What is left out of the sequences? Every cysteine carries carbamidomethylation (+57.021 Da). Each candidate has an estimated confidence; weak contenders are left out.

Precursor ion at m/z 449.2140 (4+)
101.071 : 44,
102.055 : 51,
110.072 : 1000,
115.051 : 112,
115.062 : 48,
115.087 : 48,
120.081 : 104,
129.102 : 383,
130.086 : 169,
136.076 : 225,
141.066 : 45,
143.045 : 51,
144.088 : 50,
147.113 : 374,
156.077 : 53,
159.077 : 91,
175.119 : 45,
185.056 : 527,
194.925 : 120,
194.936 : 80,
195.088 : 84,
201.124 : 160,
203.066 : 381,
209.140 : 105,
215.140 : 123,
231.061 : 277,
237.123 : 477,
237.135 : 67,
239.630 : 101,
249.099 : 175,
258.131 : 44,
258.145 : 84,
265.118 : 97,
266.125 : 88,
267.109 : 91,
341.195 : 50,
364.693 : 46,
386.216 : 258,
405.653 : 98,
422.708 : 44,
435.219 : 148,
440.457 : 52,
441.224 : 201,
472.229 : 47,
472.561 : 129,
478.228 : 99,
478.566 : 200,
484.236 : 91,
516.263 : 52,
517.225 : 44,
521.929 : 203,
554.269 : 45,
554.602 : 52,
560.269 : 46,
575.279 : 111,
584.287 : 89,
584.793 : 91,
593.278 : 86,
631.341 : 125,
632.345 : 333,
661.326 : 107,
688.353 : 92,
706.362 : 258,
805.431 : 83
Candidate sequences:
* DDLEHQGGHVLDHGHK	confident
Modifications: none | Mass error: +1.6 ppm | Share of listed intensity explained: 53% | From protein: Kininogen-1 (KNG1, P01042) | Location: 481-496 | Neutral mass: 1792.827 Da | Stretches of unproven order: H5-H9, G14-H15
Ions assigned: 147.11 is y1 +K; 341.20 is y3 +GH; 239.63 is y4(2+) +H; 593.28 is y5 +D; 706.36 is y6 +L; 805.43 is y7 +V; 661.33 is y12(2+); 441.22 is y12(3+); 484.24 is y13(3+) +E; 521.93 is y14(3+) +L; 560.27 is y15(3+) +D; 231.06 is b2 +DD; 129.10 is y1-18; 130.09 is y1-17; 688.35 is y6-18; 584.29 is y11-17(2+); 203.07 is a2; 115.05 is int GG; 195.09 is int GH; 209.14 is int HV-28; 237.14 is int HV; 249.10 is int EH-18; 266.13 is int HQ; 267.11 is int EH; 101.07 is Imm-Q; 102.06 is Imm-E; 110.07 is Imm-H; 584.79 is y11-17(2+) 13C

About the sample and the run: The analysed material came from Homo sapiens. Frag. method: HCD.